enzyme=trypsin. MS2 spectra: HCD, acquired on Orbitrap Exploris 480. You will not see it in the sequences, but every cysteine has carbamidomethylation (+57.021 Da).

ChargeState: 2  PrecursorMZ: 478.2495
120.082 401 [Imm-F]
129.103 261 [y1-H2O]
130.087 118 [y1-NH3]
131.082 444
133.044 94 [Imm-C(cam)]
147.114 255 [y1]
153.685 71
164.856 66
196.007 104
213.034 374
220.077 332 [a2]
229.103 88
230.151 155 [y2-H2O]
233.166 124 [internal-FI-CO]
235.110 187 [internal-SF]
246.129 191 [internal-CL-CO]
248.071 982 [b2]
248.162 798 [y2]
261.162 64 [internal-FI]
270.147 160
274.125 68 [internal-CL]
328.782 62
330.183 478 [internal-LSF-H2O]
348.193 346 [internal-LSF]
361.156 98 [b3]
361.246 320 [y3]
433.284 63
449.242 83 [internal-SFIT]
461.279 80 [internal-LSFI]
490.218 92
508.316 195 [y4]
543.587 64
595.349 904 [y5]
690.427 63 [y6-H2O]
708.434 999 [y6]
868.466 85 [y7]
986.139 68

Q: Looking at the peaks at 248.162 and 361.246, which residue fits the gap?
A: Between the peaks lies a gap of 113.084, matching leucine or isoleucine (L/I), for which the residue mass is 113.084.

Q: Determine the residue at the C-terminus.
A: Lysine, written K.

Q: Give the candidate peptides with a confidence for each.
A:
- SCLSFITK (high, 99%)